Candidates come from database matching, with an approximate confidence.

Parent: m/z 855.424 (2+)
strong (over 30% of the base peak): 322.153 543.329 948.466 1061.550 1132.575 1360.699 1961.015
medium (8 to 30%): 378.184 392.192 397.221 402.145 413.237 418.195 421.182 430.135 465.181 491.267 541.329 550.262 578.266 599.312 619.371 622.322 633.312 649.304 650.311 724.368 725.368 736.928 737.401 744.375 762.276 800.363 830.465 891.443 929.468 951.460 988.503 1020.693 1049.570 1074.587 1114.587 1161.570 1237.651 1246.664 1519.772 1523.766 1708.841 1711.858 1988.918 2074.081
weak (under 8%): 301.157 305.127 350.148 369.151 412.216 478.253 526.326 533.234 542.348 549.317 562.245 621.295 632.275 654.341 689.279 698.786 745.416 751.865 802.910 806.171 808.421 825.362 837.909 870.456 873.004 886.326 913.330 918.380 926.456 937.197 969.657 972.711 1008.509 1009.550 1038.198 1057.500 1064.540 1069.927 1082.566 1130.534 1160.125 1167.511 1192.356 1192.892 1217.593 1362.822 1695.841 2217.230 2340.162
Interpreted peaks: a2 (322.153) | b2 (350.148) | b3 (465.181) | y4 (543.329) | b4 (578.266) | b5-NH3 (632.275) | b5 (649.304) | b6-H2O (744.375) | y7 (891.443) | y8 (948.466) | y9 (1061.550) | y10-H2O (1114.587) | y10 (1132.575) | b10 (1167.511) | y12 (1360.699) | y13 (1523.766)
Peptide candidates: {"WYN[+0.9840]LAIGSTC[+57.0215]PWLK": "98%"}
Modified residues: deamidation on N3 and carbamidomethylation on C10; Molecular formula: C81H116N18O21S; Calculated monoisotopic mass: 1708.8283 Da; Cleavages seen: 8 of 13; Organism: Homo sapiens; Measured neutral mass: 1708.833 Da; Order not fixed by the main ion series: S8-C10, P11-K14

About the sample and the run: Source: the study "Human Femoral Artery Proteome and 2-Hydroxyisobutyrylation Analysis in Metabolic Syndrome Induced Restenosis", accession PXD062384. In terms of species, the sample is from Homo sapiens. The proteins had been digested by trypsin. Recorded on timsTOF Pro. Fragment peaks have been charge-reduced to 1+ wherever their charge could be determined.